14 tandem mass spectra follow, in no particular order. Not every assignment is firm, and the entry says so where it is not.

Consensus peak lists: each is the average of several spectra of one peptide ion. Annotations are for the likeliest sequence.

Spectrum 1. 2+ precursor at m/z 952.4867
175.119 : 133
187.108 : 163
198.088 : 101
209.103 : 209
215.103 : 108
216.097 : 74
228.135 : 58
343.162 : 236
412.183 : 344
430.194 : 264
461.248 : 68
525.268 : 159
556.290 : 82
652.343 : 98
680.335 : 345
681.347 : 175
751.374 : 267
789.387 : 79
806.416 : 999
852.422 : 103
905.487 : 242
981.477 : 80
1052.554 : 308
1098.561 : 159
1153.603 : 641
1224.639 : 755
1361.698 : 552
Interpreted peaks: y1 175.119; y4 461.248; y7 806.416; y8 905.487; y9 1052.554; y10 1153.603; y11 1224.639; y12 1361.698; y12(2+) 681.347; b2 215.103; b3 343.162; b4 430.194; b6 680.335; b7 751.374; b8 852.422; b10 1098.561; y7-NH3 789.387; b4-H2O 412.183; b5-H2O 525.268; b9-H2O 981.477; a2 187.108; a6 652.343; QS-H2O internal 198.088; HA internal 209.103; QS internal 216.097; VQ internal 228.135
Possible identities:
- DVQSLHATFVPFTAQSR - 99%
PTMs: none; Intensity explained: 99%

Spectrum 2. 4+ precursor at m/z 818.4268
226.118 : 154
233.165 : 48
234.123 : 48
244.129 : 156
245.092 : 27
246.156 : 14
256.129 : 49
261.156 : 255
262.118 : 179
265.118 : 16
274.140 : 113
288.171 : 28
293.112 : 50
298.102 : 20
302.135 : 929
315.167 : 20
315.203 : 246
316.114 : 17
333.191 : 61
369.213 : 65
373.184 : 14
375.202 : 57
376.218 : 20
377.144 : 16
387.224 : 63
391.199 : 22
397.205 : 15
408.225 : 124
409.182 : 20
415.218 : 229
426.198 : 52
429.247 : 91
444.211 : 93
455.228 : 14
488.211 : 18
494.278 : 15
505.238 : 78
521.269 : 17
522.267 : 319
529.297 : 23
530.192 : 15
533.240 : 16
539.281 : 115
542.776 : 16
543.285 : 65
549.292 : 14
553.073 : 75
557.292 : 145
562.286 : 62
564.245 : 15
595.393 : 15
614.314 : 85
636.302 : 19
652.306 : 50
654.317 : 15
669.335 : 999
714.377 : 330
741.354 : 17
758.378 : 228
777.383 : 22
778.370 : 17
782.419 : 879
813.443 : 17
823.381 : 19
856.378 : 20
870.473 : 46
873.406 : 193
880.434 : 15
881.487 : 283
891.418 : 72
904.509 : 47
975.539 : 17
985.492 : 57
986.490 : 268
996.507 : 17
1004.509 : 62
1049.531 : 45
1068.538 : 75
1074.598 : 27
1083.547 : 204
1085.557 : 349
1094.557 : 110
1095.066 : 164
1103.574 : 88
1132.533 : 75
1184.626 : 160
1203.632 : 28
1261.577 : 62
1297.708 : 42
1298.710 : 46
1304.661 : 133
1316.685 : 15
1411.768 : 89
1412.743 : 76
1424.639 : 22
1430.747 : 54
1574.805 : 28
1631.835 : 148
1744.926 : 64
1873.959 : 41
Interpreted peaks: y15(2+) 813.443; b3 316.114; b4 444.211; b5 557.292; b6 614.314; b7 777.383; b8 891.418; b9 1004.509; b10 1103.574; b13 1430.747; b16(2+) 880.434; b17 1873.959; b20(2+) 1085.557; b26(2+) 1412.743; y10-H2O 1083.547; b3-H2O 298.102; b4-H2O 426.198; b5-H2O 539.281; b8-H2O 873.406; b9-H2O 986.490; b10-H2O(2+) 543.285; b11-H2O 1184.626; b12-H2O 1297.708; b12-NH3 1298.710; a5 529.297; ADK internal 315.167; YNL internal 391.199; VLDS internal 415.218
Possible identities:
- EADKLGYNLVVLDSQNNPAKELANVQDLTV - 90%
PTMs: none; Intensity explained: 25%

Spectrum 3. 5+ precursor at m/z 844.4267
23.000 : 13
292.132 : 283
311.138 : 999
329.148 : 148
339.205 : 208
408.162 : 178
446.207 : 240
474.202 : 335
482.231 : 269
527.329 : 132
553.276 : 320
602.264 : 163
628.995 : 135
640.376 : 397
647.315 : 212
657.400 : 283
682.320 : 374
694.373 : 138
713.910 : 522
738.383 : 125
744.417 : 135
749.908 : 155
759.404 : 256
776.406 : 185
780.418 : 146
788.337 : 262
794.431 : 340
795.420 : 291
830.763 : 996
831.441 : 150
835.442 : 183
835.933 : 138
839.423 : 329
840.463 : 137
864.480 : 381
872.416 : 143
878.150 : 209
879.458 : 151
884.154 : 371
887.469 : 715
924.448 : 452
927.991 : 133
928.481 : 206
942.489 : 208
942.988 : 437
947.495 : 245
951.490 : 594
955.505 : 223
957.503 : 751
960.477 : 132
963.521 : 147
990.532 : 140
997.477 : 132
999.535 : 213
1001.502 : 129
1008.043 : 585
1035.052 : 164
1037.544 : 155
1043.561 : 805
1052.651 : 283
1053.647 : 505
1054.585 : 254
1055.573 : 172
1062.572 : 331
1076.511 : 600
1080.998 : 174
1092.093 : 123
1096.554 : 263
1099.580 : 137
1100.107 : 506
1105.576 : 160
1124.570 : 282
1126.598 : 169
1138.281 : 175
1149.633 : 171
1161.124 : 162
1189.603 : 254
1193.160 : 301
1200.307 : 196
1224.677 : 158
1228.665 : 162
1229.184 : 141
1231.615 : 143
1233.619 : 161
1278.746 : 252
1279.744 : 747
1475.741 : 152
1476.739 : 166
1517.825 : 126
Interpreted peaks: y5 647.315; y7 831.441; y9 1096.554; y10 1233.619; y13(2+) 794.431; y14(2+) 887.469; y15(2+) 951.490; y16(2+) 1008.043; y17(2+) 1043.561; y18(2+) 1100.107; y19(2+) 1149.633; y20(2+) 1193.160; y21(2+) 1228.665; y25(3+) 957.503; y30(3+) 1138.281; y31(3+) 1200.307; b3 329.148; y8-NH3 942.489; y15-NH3(2+) 942.988; y16-NH3(2+) 999.535; y17-NH3(2+) 1035.052; b3-H2O 311.138; b4-H2O 474.202; b5-H2O 602.264; b6-H2O 788.337; y21(2+) iso1 1229.184
Possible identities:
- EQAYQWVEEGKIDN[Deamidated]AASVIALQWLQLHHQALKNEWA - 90%
PTMs: deamidation on N14; Intensity explained: 37%

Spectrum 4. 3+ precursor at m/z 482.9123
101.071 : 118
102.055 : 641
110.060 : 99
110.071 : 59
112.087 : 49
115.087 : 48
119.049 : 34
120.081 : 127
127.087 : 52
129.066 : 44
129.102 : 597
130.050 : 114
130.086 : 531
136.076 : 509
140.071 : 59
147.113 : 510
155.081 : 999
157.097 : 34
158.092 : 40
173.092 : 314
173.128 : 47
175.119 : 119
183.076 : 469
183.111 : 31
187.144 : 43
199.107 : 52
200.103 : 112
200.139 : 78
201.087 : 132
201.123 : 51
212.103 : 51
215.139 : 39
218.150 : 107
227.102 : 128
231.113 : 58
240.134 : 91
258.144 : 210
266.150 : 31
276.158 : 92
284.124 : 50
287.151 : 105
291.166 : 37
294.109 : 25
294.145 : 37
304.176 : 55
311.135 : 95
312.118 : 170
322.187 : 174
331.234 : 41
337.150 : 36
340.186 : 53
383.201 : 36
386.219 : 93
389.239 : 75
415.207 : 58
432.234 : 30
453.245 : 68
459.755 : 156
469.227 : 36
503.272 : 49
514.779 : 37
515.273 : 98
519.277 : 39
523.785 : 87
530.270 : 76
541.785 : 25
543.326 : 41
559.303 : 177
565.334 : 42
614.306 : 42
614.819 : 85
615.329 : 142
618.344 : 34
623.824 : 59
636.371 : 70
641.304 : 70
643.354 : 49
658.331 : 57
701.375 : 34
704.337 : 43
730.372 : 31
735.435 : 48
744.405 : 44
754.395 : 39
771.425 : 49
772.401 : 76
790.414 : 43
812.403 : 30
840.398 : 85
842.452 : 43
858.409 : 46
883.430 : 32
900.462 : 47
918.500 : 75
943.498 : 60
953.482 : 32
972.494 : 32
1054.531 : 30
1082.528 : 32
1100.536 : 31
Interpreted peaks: y1 147.113; y2 276.158; y3 389.239; y5 615.329; y6(2+) 386.219; y7 918.500; y7(2+) 459.755; y8(2+) 523.785; y9(2+) 559.303; y10(2+) 623.824; b2 201.087; y1-H2O 129.102; y1-NH3 130.086; y2-H2O 258.144; y8-H2O(2+) 514.779; y8-NH3(2+) 515.273; y10-H2O(2+) 614.819; b2-H2O 183.076; b3-H2O 312.118; a1 102.055; a2 173.092; PE-CO internal 199.107; AQ internal 200.103; PE internal 227.102; FR internal 304.176; PEL internal 340.186; RPE internal 383.201; QFR internal 432.234; PELE internal 469.227; AQFR internal 503.272; FRPE internal 530.270; immonium Q 101.071; immonium R-NH3 112.087; immonium F 120.081
Possible identities:
- EAEAQFRPELEK - 99%
PTMs: none; Intensity explained: 53%

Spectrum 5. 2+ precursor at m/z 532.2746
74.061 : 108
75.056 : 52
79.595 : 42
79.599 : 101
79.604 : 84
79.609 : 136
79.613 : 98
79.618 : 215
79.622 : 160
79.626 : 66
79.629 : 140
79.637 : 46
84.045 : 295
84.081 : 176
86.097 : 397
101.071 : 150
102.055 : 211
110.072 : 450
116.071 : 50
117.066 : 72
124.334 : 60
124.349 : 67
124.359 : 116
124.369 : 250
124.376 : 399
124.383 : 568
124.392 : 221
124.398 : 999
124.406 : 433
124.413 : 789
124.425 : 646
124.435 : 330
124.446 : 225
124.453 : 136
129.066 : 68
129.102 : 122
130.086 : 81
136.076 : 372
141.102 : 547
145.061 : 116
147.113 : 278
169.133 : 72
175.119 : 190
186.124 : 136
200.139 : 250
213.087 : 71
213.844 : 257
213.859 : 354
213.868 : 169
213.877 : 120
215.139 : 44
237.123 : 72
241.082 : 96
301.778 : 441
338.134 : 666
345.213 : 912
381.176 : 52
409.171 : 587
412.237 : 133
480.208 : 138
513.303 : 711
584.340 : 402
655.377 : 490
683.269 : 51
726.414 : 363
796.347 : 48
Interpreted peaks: y1 147.113; y3 345.213; y5 513.303; y6 584.340; y7 655.377; y8 726.414; y9(2+) 412.237; b2 241.082; b3 338.134; b4 409.171; b5 480.208; y1-H2O 129.102; y1-NH3 130.086; a1 84.045; a2 213.087; a4 381.176; immonium T 74.061; immonium K-NH3 84.081; immonium E 102.055
Possible identities:
- E[Glu->pyro-Glu]EPAAAPAPTK - 99%
PTMs: cyclisation to pyroglutamate on E1; Intensity explained: 35%

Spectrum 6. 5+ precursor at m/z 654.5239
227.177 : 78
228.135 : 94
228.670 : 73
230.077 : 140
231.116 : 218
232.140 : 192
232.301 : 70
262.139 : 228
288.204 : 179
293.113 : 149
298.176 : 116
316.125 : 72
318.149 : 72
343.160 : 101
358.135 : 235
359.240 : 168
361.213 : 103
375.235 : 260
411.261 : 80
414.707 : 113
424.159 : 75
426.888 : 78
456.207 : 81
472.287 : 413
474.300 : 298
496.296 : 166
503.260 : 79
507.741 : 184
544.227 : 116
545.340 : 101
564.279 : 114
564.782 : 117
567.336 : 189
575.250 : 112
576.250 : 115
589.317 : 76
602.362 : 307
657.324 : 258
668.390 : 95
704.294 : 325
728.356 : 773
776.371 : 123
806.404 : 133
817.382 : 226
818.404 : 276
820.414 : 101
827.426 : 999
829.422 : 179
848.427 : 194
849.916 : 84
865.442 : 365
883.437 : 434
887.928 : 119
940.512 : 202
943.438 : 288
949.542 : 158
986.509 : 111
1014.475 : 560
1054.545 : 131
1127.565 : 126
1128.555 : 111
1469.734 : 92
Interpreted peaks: y2 288.204; y3 359.240; y4 496.296; y5 567.336; y6 668.390; y7(2+) 414.707; y8 943.438; y9 1014.475; y9(2+) 507.741; y10 1127.565; y10(2+) 564.279; y16(2+) 848.427; b4 544.227; b5 657.324; b6 728.356; b7 827.426; b8 940.512; PTGAE internal 456.207; y10(2+) iso1 564.782; y10 iso1 1128.555
Possible identities:
- EREELAVIN[Deamidated]DQFGAPTGAELLADC[Carbamidomethyl]TAHAIR - 95%
PTMs: deamidation on N9 and carbamidomethylation on C24; Intensity explained: 43%

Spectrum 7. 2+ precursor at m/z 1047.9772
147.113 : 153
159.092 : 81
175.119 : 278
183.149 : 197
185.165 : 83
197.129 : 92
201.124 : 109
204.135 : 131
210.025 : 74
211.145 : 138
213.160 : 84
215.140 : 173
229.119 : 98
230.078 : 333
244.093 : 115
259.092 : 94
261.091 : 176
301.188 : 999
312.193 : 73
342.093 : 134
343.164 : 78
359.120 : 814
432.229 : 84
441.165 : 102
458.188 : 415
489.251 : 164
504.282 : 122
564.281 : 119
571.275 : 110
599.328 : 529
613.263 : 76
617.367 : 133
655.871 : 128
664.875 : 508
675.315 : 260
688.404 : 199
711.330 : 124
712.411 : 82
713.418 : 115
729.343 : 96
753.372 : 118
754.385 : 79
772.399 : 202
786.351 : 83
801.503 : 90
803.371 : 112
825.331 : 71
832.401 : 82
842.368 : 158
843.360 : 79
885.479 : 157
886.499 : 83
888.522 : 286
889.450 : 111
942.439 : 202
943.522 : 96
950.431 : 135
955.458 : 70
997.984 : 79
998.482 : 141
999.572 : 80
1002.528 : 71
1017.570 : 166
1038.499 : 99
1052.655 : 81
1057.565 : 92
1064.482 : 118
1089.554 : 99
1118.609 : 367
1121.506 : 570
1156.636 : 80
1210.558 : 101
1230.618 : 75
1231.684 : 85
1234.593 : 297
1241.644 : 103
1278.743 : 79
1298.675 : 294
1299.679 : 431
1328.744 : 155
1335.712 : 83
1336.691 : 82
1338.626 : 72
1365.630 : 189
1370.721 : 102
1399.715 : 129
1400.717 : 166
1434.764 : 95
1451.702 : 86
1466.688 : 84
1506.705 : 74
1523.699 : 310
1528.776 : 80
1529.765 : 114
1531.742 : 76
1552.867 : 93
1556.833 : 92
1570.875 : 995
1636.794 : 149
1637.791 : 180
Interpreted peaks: y1 147.113; y2 204.135; y3 301.188; y4 432.229; y5 489.251; y7 675.315; y8 803.371; b2 230.078; b3 359.120; b4 458.188; b5 571.275; b7 729.343; y8-NH3 786.351; b3-NH3 342.093; b4-NH3 441.165; b7-H2O 711.330; b8-H2O 842.368; b8-NH3 843.360; b9-H2O 955.458; GEG internal 244.093; NEV internal 343.164
Possible identities:
- DNEVLGTMIGN[Deamidated]FQGEGMPGK - 95%
- DN[Deamidated]EVLGTMIGNFQGEGMPGK - 5%
The doubt is over which residue is modified.
PTMs: deamidation on N11; Intensity explained: 27%

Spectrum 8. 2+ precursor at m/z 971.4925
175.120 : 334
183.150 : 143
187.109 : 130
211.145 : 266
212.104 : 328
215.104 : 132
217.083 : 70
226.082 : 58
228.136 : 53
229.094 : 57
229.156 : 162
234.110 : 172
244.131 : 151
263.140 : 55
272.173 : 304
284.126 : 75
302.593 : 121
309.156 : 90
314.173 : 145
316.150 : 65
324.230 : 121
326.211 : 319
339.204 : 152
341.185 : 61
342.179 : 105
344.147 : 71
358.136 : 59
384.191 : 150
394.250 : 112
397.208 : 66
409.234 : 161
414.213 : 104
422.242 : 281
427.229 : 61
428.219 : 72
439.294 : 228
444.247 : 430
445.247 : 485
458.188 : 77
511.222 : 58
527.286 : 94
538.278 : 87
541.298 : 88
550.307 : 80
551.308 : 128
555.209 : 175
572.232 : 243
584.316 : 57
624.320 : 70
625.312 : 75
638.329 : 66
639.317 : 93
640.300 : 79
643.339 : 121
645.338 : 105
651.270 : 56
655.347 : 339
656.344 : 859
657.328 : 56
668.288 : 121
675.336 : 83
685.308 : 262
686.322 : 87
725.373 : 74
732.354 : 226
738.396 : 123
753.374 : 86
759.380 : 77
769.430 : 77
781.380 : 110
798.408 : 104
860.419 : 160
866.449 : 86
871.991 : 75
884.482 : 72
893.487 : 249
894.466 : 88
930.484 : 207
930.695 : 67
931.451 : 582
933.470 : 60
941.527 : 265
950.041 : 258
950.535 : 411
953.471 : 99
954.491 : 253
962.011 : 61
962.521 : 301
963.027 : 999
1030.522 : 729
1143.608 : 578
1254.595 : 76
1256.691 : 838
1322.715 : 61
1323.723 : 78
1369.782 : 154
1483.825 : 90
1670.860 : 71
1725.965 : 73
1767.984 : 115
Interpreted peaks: y1 175.120; y2 272.173; y3 409.234; y4 538.278; y5 675.336; y6 732.354; y7 860.419; y8 931.451; y9 1030.522; y10 1143.608; y11 1256.691; y12 1369.782; b2 215.104; b3 344.147; b4 458.188; y5-H2O 657.328; b5-H2O 555.209; b6-H2O 668.288; b7-H2O 781.380; b8-H2O 894.466; a2 187.109; a3 316.150
Possible identities:
- DVENN[Deamidated]ILIVAQGHEHPR - 60%
- DVEN[Deamidated]NILIVAQGHEHPR - 35%
The doubt is over which residue is modified.

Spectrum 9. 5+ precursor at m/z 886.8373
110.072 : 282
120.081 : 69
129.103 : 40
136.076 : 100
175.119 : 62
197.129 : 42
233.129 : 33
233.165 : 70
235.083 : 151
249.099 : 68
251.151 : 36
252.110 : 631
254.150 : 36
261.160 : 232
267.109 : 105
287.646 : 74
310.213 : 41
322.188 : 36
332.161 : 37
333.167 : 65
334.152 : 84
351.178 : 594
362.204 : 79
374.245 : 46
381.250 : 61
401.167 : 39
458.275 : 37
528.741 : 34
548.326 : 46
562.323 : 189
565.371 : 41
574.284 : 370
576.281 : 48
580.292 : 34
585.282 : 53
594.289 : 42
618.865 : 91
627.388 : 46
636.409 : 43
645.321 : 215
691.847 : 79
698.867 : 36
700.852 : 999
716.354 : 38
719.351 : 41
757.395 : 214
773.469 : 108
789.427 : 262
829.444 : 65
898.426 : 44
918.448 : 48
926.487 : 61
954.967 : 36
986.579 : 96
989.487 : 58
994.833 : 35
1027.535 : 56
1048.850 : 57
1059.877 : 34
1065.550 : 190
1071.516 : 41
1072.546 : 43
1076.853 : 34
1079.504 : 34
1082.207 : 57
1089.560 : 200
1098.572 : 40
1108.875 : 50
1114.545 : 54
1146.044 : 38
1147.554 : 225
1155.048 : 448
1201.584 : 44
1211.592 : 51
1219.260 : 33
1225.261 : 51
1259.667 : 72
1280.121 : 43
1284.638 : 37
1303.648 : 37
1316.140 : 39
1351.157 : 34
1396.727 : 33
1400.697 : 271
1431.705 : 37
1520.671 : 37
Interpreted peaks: y3 362.204; y5 574.284; y5(2+) 287.646; y6 645.321; y8 829.444; y10 1089.560; y12 1259.667; y13 1396.727; y13(2+) 698.867; y29(3+) 1048.850; b2 267.109; b10(2+) 594.289; b29(3+) 1076.853; b30(3+) 1114.545; y1-H2O 129.103; b2-H2O 249.099; b9-H2O(2+) 528.741; b10-H2O(2+) 585.282; b12-H2O 1431.705; b12-H2O(2+) 716.354; PYA internal 332.161; immonium H 110.072; immonium F 120.081; immonium Y 136.076
Possible identities:
- EHQDKFTTSLVYLSDHGESLGENGIYLHGLPYAIAPDSQK - 90%
PTMs: none; Intensity explained: 24%

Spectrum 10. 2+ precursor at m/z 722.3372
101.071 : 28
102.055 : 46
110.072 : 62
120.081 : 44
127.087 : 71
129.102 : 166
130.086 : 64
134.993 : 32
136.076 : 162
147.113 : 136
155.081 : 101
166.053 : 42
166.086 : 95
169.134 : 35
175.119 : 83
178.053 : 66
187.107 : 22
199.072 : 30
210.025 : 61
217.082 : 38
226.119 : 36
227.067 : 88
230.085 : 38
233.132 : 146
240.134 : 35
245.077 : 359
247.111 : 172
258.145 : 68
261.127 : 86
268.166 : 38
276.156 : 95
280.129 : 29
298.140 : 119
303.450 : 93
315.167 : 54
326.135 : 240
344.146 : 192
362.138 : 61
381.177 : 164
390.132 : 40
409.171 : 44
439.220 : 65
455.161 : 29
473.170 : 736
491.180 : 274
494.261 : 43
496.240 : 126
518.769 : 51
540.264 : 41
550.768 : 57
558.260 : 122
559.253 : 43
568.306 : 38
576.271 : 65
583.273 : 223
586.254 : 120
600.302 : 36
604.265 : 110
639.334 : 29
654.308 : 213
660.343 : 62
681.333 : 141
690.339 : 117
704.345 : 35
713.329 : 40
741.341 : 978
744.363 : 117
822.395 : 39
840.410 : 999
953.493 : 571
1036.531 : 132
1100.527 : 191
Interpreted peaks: y1 147.113; y2 276.156; y3 439.220; y4 496.240; y5 583.273; y6 654.308; y7 741.341; y8 840.410; y9 953.493; y10 1100.527; y10(2+) 550.768; y11(2+) 600.302; b2 245.077; b3 344.146; b4 491.180; b5 604.265; y1-H2O 129.102; y1-NH3 130.086; y2-H2O 258.145; y8-H2O 822.395; y10-CH4SO 1036.531; y10-CH4SO(2+) 518.769; y11-CH4SO(2+) 568.306; b2-H2O 227.067; b3-H2O 326.135; b4-H2O 473.170; b5-CH4SO 540.264; b5-H2O 586.254; b6-CH4SO 639.334; a1 102.055; a2 217.082; a5 576.271; parent-CH4SO(2+) 690.339; parent-H2O(2+) 713.329; VS internal 187.107; M[Oxidation]I-CO internal 233.132; VM[Oxidation] internal 247.111; M[Oxidation]I internal 261.127; DVM[Oxidation] internal 362.138; immonium Y 136.076
Possible identities:
- EDVM[Oxidation]IVSASGYEK - 99%
PTMs: oxidation on M4; Intensity explained: 78%

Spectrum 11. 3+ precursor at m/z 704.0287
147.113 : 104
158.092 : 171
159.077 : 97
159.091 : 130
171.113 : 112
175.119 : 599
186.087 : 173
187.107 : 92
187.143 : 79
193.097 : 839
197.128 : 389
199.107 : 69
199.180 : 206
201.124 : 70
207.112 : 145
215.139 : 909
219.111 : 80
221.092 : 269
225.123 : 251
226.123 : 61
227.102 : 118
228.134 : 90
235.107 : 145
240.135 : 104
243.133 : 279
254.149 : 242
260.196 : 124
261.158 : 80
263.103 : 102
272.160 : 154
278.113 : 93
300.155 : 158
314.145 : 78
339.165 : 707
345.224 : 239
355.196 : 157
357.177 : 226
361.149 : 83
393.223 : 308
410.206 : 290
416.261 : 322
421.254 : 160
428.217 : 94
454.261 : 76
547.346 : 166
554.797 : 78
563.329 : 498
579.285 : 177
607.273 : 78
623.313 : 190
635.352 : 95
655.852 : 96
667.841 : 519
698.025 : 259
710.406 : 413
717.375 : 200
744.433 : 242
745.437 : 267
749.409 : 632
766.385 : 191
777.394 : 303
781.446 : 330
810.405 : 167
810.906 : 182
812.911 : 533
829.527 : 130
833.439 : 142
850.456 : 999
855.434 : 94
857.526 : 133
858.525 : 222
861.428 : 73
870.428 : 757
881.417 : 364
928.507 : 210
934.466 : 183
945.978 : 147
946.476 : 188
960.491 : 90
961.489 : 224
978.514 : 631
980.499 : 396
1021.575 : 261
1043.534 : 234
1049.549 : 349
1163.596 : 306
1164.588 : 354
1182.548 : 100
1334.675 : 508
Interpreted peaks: y1 175.119; y3 393.223; y5 579.285; y7 855.434; y7(2+) 428.217; y10(2+) 655.852; y13(2+) 777.394; y14(2+) 812.911; y15(2+) 870.428; y16(2+) 934.466; y16(3+) 623.313; b2 243.133; y1-NH3 158.092; y15-H2O(2+) 861.428; b2-H2O 225.123; a2 215.139; parent-H2O(3+) 698.025; IAD internal 300.155; immonium W 159.091; b2-H2O iso1 226.123
Possible identities:
- ELKDAGADRIWYIADAFR - 99%
PTMs: none; Intensity explained: 26%

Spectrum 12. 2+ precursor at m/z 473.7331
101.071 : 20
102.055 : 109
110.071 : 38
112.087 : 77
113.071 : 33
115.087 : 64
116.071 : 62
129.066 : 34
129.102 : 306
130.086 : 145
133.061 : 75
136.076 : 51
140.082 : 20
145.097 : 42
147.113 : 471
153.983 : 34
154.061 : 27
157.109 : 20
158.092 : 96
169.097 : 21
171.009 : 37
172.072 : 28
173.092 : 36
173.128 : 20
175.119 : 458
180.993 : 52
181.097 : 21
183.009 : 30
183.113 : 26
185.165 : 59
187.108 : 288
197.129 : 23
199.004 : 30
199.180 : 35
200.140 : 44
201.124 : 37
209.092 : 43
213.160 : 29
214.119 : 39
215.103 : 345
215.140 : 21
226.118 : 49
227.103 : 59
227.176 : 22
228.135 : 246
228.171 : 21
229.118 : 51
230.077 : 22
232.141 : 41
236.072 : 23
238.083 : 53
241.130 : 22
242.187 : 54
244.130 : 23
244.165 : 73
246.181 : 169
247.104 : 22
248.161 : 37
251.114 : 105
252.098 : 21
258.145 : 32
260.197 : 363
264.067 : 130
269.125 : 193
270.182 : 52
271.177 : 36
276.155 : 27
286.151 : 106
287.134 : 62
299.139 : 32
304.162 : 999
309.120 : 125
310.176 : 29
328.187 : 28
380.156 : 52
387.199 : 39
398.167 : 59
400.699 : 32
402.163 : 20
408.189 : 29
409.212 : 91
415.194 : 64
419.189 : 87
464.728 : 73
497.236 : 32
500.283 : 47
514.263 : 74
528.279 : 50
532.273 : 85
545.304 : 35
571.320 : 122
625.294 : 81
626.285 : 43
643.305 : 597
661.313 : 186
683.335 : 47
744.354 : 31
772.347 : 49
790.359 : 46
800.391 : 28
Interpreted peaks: y1 175.119; y2 304.162; y3 419.189; y4 532.273; y5 661.313; y6(2+) 409.212; b2 286.151; b3 415.194; b4 528.279; b5 643.305; b6 772.347; y1-H2O 157.109; y1-NH3 158.092; y2-NH3 287.134; y3-NH3 402.163; y4-H2O 514.263; y6-NH3 800.391; y6-NH3(2+) 400.699; b2-NH3 269.125; b3-NH3 398.167; b5-H2O 625.294; a1 102.055; a3 387.199; a4 500.283; a6 744.354; parent-H2O(2+) 464.728; LD-CO internal 201.124; LD internal 229.118; immonium R-NH3 112.087
Possible identities:
- ERELDER - 99%
PTMs: none; Intensity explained: 44%

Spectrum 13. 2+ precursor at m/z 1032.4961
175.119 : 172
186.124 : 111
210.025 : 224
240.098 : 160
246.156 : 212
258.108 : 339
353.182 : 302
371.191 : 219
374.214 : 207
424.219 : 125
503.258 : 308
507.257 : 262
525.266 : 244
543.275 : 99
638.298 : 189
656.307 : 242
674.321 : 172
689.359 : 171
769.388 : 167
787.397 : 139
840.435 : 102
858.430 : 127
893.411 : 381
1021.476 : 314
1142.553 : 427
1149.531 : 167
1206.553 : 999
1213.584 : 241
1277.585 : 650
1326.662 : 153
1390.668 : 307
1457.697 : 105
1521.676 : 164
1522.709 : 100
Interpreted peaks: y1 175.119; y2 246.156; y3 374.214; y4 503.258; y6 689.359; y8 893.411; y9 1021.476; y10 1149.531; y11 1206.553; y12 1277.585; y13 1390.668; b2 258.108; b3 371.191; b5 543.275; b6 674.321; b7 787.397; b8 858.430; y11-CH4SO 1142.553; y12-CH4SO 1213.584; y13-CH4SO 1326.662; y14-CH4SO 1457.697; b2-H2O 240.098; b3-H2O 353.182; b4-H2O 424.219; b5-H2O 525.266; b6-H2O 656.307; b7-H2O 769.388; b8-H2O 840.435
Possible identities:
- EQLATMLAGQQGM[Oxidation]SVEQAR - 99%
PTMs: oxidation on M13; Intensity explained: 87%

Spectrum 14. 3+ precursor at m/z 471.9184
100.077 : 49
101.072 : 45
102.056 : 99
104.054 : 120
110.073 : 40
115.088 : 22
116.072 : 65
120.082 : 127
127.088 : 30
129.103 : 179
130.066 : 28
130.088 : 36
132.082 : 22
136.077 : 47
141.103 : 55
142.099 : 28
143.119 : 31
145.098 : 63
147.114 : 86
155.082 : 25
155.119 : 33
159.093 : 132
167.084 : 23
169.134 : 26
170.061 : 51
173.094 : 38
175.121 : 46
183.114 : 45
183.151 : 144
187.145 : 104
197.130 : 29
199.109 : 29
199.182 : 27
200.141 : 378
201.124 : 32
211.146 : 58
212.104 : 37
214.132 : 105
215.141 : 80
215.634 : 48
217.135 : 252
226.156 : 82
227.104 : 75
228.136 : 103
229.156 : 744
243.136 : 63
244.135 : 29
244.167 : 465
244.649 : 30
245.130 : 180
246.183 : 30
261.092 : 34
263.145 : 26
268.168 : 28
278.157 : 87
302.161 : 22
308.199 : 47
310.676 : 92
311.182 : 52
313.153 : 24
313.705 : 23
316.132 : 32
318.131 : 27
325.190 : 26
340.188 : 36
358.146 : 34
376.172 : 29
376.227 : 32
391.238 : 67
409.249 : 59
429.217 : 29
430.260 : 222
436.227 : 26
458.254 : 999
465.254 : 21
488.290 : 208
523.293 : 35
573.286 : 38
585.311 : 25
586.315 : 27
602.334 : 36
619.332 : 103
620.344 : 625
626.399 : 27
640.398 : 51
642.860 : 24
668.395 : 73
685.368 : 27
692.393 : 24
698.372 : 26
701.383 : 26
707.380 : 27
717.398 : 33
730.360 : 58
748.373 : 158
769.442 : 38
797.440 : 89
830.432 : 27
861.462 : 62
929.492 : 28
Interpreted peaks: y1 147.114; y2 278.157; y4 436.227; y5 573.286; y6 701.383; y7 830.432; y8 929.492; y8(2+) 465.254; y10(2+) 586.315; y11(2+) 642.860; b2 243.136; y1-H2O 129.103; y1-NH3 130.088; a1 102.056; a2 215.141; parent(2+) 707.380; immonium M 104.054; immonium H 110.073
Possible identities:
- ELLEVEKHTGMK - 90%
PTMs: none; Intensity explained: 12%

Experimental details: In terms of species, the sample is from Escherichia coli. Method used for fragmentation: HCD.